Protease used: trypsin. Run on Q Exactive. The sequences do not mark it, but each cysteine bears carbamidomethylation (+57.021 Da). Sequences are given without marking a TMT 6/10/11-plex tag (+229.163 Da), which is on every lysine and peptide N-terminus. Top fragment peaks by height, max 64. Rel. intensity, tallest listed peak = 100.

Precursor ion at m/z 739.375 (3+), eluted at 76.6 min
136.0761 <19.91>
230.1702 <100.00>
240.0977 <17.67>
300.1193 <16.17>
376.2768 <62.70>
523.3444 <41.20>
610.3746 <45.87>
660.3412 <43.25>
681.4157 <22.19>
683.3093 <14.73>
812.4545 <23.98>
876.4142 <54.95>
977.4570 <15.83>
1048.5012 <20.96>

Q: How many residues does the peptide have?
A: It has 16 residues.

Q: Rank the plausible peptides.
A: ETAETDTAEQVMASFK (confident)

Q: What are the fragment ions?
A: 376.2768 = y1, 523.3444 = y2, 610.3746 = y3, 681.4157 = y4, 812.4545 = y5, 660.3412 = b4, 876.4142 = b6, 977.4570 = b7, 1048.5012 = b8, 230.1702 = cleaved tag